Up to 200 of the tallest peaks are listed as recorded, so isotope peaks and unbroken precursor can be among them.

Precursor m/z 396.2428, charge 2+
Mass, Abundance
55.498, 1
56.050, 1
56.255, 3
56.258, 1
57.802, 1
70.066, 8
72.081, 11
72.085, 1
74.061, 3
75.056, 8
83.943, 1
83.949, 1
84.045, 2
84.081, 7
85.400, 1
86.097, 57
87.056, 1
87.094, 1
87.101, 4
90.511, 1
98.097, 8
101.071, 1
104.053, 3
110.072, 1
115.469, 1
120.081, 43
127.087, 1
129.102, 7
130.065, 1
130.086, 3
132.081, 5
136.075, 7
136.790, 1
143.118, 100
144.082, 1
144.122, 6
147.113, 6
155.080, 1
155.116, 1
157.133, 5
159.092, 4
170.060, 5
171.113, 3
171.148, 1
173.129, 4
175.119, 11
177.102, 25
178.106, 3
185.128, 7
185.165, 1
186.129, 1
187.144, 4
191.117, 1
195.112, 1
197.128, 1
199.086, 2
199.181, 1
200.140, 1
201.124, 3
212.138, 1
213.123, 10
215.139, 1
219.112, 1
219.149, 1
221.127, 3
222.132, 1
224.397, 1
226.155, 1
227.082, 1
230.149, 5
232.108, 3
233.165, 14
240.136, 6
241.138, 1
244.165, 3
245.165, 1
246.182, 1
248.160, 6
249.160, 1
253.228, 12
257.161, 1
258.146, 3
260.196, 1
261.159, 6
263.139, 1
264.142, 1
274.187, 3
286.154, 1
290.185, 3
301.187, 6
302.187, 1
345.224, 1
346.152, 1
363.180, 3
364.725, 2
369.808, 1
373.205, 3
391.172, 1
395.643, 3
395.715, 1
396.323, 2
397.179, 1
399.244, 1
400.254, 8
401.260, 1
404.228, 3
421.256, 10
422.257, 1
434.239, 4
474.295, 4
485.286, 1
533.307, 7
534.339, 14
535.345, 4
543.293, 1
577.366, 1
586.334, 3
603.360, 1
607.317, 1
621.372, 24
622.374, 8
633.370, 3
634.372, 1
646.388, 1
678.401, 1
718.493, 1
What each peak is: 72.081 imm V, 86.097 imm L/I, 87.101 imm L/I isotope, 120.081 imm F, 143.118 a_2+, 144.122 a_2+ isotope, 171.113 b_2+, 173.129 internal SL-CO, 175.119 y_1+, 201.124 internal SL, 257.161 y_2-NH3+, 274.187 y_2+, 290.185 a_3+, 302.187 y_5-H2O++, 603.360 y_5-H2O+, 621.372 y_5+, 622.374 y_5+ isotope
Peptide: LGFSLVR, probability 0.80; alternatively LGSFLVR, probability 0.10
Two adjacent residues could be the other way round.
Neutral mass: 790.471 Da

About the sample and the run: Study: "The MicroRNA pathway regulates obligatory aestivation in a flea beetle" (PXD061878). The sample was prepared from Psylliodes chrysocephalus. Conditions of this sample: material: whole body, adult females (pool of 4). Protease used: trypsin. The instrument in this experiment was Q Exactive; ions were fragmented by HCD.